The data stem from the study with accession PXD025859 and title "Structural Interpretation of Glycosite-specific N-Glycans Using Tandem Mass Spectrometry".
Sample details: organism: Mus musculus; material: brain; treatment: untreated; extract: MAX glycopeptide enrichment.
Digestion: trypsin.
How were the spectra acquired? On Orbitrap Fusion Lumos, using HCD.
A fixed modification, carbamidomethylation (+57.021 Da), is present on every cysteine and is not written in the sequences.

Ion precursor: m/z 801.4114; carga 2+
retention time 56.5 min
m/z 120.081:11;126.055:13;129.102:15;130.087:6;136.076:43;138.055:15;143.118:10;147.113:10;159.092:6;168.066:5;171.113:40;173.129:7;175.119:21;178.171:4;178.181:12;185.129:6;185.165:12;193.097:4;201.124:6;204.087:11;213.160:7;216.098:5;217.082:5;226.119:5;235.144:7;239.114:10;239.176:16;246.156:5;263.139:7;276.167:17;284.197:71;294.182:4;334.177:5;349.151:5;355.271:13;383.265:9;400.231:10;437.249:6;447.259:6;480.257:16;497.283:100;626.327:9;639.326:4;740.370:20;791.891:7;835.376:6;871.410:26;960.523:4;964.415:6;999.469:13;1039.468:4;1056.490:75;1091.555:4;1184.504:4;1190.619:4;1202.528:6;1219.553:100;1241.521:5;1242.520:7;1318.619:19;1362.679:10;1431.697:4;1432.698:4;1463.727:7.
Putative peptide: VALVYGQMNEPPGAR (confidence 0.99)
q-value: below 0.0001; Neutral mass: 1600.808 Da
Peak labels:
175.12 → y1+
246.16 → y2+
400.23 → y4+
497.28 → y5+
626.33 → y6+
740.37 → y7+
871.41 → y8+
999.47 → y9+
1056.49 → y10+
1219.55 → y11+
1318.62 → y12+
1431.70 → y13+
171.11 → b2+
284.20 → b3+
383.27 → b4+
480.26 → y5-NH3+
1039.47 → y10-NH3+
1202.53 → y11-NH3+
143.12 → a2+
355.27 → a4+
185.13 → int. AL
185.17 → int. LV-CO
213.16 → int. LV
226.12 → int. PGA
235.14 → int. VY-CO
263.14 → int. VY
349.15 → int. YGQ
447.26 → int. ALVY
136.08 → imm Y
1432.70 → y13+ isotope